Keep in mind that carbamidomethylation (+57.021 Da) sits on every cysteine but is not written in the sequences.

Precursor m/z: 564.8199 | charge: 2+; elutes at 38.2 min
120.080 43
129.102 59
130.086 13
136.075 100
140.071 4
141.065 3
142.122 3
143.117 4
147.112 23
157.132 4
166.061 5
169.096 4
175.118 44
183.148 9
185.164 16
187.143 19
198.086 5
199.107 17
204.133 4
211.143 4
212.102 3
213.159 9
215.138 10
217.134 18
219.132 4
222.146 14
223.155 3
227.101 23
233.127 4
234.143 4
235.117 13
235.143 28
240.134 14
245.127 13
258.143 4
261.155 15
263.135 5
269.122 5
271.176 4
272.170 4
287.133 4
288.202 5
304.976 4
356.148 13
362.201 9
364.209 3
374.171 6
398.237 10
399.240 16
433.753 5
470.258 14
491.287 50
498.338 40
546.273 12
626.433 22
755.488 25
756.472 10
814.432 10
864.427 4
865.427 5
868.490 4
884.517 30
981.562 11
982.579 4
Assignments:
120.080: immonium F
175.118: y1
217.134: a2
245.127: b2
271.176: y2-17
288.202: y2
374.171: b3
433.753: y7-18^2
491.287: y8^2
498.338: y4
626.433: y5
884.517: y7
981.562: y8
Peptide: FPEEKPLLR
Match confidence: 0.99
Elemental formula: C53H85N13O14; Error: -7.7 ppm; Explained intensity: 33%; Backbone bonds with an ion: 7 of 8; Observed mass: 1127.625 Da; Order not fixed by the main ion series: P6-L7

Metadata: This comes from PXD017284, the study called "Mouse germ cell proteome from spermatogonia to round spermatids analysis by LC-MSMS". The sample was taken from Mus musculus. Experimental condition: material: male germ cells; fraction: fraction 2. Digestion of the proteins employed trypsin. The instrument was Q Exactive HF, and the fragmentation method was HCD.